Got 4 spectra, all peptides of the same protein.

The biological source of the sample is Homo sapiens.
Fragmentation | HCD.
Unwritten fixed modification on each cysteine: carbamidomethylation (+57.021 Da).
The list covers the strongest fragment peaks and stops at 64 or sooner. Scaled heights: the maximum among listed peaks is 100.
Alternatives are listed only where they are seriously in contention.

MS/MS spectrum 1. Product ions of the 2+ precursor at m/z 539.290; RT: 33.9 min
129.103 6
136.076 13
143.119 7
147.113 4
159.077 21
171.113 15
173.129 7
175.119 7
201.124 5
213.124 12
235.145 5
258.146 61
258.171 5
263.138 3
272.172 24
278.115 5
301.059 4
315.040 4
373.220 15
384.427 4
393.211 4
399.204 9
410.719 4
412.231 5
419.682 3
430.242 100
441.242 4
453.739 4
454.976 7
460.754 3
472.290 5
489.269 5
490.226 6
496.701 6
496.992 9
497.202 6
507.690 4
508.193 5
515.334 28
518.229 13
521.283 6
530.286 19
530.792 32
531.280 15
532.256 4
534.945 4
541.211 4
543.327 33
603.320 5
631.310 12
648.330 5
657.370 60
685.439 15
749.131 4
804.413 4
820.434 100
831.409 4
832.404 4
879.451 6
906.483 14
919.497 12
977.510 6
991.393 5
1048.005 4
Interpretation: TGVYNLGTPR (prob. 0.99)
Annotation: y1 (175.119); y2 (272.172); y3 (373.220); y4 (430.242); y5 (543.327); y6 (657.370); y7 (820.434); y7++ (410.719); y8 (919.497); b2 (159.077); b3 (258.146); y4-H2O (412.231); b5-NH3 (518.229); b6-NH3 (631.310); precursor-H2O++ (530.286); int LG-CO (143.119); int LG (171.113); int VY-CO (235.145); int VY (263.138); int YN (278.115); immonium Y (136.076)

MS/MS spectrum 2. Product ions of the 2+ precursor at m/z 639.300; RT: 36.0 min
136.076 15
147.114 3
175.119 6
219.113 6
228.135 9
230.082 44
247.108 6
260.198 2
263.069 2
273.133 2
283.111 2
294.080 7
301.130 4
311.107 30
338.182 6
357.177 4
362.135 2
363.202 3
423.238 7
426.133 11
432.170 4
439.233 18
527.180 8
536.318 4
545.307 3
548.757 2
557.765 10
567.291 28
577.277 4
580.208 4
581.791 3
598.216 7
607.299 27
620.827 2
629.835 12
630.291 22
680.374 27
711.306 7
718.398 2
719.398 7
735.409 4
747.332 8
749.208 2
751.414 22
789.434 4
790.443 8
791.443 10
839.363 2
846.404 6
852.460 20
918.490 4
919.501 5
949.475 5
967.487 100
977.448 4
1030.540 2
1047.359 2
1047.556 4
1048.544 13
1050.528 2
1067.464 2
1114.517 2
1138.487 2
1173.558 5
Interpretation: YM[Oxidation]DTAIQTYR (prob. 0.90)
Annotation: y1 (175.119); y2 (338.182); y3 (439.233); y4 (567.291); y5 (680.374); y6 (751.414); y7 (852.460); y8 (967.487); y9 (1114.517); y9++ (557.765); b2 (311.107); b3 (426.133); b4 (527.180); b5 (598.216); b6 (711.306); b7 (839.363); y8-H2O (949.475); y9-CH4SO (1050.528); y9-H2O++ (548.757); b2-CH4SO (247.108); b3-CH4SO (362.135); b5-H2O (580.208); a2 (283.111); precursor-CH4SO++ (607.299); precursor-H2O++ (630.291); int M[Oxidation]D (263.069); immonium Y (136.076)

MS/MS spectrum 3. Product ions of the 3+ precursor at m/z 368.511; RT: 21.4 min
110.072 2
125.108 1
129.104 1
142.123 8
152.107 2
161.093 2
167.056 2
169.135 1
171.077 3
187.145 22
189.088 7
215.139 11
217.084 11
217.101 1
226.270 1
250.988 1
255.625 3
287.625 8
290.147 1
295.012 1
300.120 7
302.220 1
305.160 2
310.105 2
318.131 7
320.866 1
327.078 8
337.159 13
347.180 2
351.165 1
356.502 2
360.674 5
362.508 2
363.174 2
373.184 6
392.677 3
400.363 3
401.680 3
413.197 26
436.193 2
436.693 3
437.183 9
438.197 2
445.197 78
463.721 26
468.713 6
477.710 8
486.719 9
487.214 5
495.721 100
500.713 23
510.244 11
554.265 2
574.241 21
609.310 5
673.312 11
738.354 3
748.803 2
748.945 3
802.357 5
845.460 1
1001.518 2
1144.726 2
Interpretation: LTSEVHM[Oxidation]RD (prob. 0.99)
Annotation: y2 (290.147); y3 (437.183); y4 (574.241); y4++ (287.625); y5 (673.312); y5++ (337.159); y6 (802.357); y6++ (401.680); y7++ (445.197); y8++ (495.721); b2 (215.139); y3-CH4SO (373.184); y4-CH4SO (510.244); y4-CH4SO++ (255.625); y5-CH4SO (609.310); y5-CH4SO++ (305.160); y6-CH4SO (738.354); y6-H2O++ (392.677); y7-CH4SO++ (413.197); y7-H2O++ (436.193); y8-CH4SO++ (463.721); y8-H2O++ (486.719); a2 (187.145); precursor-CH4SO+++ (347.180); precursor-H2O+++ (362.508); int TS-CO (161.093); int TS-H2O (171.077); int TS (189.088); int SE (217.084); int TSE-H2O (300.120); int TSE (318.131); immonium H (110.072); y7-H2O++ 13C (436.693)

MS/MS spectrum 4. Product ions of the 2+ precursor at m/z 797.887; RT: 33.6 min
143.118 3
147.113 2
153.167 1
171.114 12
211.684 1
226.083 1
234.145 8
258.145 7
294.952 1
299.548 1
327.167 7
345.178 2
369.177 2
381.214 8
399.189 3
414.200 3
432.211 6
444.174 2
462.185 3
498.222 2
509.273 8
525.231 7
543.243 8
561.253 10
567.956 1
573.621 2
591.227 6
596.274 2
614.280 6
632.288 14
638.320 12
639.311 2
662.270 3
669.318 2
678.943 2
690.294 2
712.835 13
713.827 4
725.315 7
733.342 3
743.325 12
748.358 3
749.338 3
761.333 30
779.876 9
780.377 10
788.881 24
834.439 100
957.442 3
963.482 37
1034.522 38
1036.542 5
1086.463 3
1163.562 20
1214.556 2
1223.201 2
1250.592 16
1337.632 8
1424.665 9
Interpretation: VASSSEAEPVEQFSK (prob. 0.99)
Annotation: y1 (147.113); y2 (234.145); y3 (381.214); y4 (509.273); y5 (638.320); y7 (834.439); y8 (963.482); y9 (1034.522); y10 (1163.562); y11 (1250.592); y12 (1337.632); y12++ (669.318); y13 (1424.665); y13++ (712.835); y14++ (748.358); b2 (171.114); b3 (258.145); b4 (345.178); b5 (432.211); b6 (561.253); b7 (632.288); b8 (761.333); b12 (1214.556); b4-H2O (327.167); b5-H2O (414.200); b6-H2O (543.243); b7-H2O (614.280); b8-H2O (743.325); a2 (143.118); a8 (733.342); precursor-H2O++ (788.881)

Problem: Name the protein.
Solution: Trafficking protein particle complex subunit 8 (TRAPPC8, Q9Y2L5).

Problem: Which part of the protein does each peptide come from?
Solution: LTSEVHMRD (49-57), VASSSEAEPVEQFSK (151-165), YMDTAIQTYR (484-493), TGVYNLGTPR (1397-1406).

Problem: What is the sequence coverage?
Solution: Coverage by residue: 44 of 1435 (3%).